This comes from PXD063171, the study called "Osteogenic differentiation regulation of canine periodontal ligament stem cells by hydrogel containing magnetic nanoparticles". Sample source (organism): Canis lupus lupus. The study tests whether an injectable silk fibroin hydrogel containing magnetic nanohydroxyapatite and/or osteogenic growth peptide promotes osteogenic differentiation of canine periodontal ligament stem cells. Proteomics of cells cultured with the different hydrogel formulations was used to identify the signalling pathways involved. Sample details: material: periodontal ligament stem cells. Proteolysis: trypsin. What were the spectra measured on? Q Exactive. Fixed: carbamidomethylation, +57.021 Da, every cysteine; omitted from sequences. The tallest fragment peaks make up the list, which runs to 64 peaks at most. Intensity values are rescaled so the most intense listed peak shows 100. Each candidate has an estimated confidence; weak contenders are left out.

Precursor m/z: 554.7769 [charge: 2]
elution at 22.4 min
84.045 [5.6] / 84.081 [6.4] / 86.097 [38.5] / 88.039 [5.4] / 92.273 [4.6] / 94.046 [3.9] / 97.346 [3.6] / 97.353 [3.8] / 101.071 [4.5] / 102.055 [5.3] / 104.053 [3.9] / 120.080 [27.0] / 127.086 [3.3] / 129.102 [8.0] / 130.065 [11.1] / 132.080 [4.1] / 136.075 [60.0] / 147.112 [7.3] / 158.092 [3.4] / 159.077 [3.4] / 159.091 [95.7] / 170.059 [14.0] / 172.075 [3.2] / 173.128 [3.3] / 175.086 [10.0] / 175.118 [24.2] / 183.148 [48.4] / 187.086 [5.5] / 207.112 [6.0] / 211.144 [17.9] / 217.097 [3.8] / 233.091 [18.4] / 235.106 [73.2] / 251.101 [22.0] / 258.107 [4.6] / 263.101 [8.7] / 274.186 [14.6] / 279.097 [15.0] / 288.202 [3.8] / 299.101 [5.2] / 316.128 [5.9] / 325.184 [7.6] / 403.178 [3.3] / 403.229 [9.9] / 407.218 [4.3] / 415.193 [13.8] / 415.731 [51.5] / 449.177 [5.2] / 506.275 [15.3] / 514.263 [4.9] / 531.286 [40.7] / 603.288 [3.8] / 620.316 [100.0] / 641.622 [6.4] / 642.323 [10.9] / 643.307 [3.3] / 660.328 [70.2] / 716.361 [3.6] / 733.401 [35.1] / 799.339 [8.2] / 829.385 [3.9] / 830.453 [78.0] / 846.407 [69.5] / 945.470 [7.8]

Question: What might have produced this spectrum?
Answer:
1) YDPINSMLR, probability 99%

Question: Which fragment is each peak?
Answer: y1 (175.118) | y2 (288.202) | y4 (506.275) | y5 (620.316) | y6 (733.401) | y7 (830.453) | y7++ (415.731) | y8 (945.470) | b2 (279.097) | y1-NH3 (158.092) | y7-NH3++ (407.218) | a2 (251.101) | internal PIN (325.184) | imm. L/I (86.097) | imm. D (88.039) | imm. M (104.053) | imm. Y (136.075)

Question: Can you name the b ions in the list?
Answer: b2.

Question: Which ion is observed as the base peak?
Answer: What appears at m/z 620.316 is y5, namely the last 5 residues (NSMLR), charge 1+.

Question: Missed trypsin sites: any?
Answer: Missed cleavages: none.

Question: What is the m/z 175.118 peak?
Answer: The peak at m/z 175.118 belongs to y1, i.e. the last residue (R), charge 1+.